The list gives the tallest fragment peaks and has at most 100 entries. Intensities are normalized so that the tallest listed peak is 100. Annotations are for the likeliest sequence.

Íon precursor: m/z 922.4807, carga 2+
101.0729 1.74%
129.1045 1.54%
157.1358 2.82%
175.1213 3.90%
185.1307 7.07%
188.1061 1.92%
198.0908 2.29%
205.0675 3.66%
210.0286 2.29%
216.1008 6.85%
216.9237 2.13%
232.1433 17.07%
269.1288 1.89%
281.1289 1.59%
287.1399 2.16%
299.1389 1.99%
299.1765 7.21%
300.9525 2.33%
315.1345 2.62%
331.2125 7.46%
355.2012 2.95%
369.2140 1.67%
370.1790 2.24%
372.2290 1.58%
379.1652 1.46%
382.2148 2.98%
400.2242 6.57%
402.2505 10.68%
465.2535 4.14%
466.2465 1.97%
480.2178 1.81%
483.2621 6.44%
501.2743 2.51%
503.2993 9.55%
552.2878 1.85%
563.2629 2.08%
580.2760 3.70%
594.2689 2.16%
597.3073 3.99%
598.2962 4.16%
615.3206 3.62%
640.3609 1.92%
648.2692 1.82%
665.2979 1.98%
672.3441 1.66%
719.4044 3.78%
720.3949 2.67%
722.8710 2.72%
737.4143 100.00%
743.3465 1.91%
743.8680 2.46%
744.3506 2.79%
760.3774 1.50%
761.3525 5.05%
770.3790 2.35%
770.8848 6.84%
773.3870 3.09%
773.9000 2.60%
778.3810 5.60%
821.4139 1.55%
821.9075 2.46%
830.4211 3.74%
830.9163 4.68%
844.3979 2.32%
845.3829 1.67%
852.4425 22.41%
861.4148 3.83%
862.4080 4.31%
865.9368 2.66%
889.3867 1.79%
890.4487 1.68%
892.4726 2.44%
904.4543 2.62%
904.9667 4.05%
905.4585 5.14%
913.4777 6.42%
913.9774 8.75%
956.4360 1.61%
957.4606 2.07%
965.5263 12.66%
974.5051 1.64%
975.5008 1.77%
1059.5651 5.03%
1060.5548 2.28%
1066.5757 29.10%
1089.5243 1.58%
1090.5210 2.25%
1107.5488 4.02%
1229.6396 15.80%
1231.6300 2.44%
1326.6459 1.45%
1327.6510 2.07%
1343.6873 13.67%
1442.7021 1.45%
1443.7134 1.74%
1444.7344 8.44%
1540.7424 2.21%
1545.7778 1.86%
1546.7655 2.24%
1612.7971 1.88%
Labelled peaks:
y1+: 175.1213
y2+: 232.1433
y3+: 331.2125
y4+: 402.2505
y5+: 503.2993
y6+: 640.3609
y7+: 737.4143
y8+: 852.4425
y9+: 965.5263
y9++: 483.2621
y10+: 1066.5757
y11+: 1229.6396
y12+: 1343.6873
y12++: 672.3441
y13+: 1444.7344
y13++: 722.8710
y14+: 1545.7778
y15++: 830.4211
y16++: 865.9368
b2+: 185.1307
b3+: 299.1765
b4+: 400.2242
b5+: 501.2743
b6+: 615.3206
b7+: 778.3810
b10+: 1107.5488
b13+: 1442.7021
y7-H2O+: 719.4044
y15-H2O++: 821.4139
y15-NH3++: 821.9075
b4-H2O+: 382.2148
b6-H2O+: 597.3073
b6-NH3+: 598.2962
b7-H2O+: 760.3774
b7-NH3+: 761.3525
b8-H2O+: 861.4148
b8-NH3+: 862.4080
b9-H2O+: 974.5051
b10-H2O+: 1089.5243
b10-NH3+: 1090.5210
a2+: 157.1358
a4+: 372.2290
prec-H2O++: 913.4777
int(NT-CO): 188.1061
int(NT-H2O): 198.0908
int(NT): 216.1008
int(ANT-H2O): 269.1288
int(ANT): 287.1399
int(TNY): 379.1652
int(TTNY): 480.2178
y15++ isotope: 830.9163
prec-H2O++ isotope: 913.9774
b9-H2O+ isotope: 975.5008
b13+ isotope: 1443.7134
Candidates, best first:
1) IANTTNYTIDPHTAVGR (near certain)
Mods: none | Elemental formula: C79H126N24O27 | Theoretical neutral mass: 1842.9224 Da | Precursor mass error: +13.2 ppm | Matched intensity: 77% | Bonds covered: 16 of 16 | From protein: Threonine synthase (KII88_07870, A0AB35G119) | Location: 385-401 | Species: Leuconostoc gelidum | Precursor neutral mass: 1842.947 Da

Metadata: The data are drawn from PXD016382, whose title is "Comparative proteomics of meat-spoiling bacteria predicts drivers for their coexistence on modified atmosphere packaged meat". The sample: material: bacterial cells; medium: meat simulation medium; time: exponential growth phase. The protease here was trypsin. Instrument: Q Exactive HF-X (fragmentation by HCD).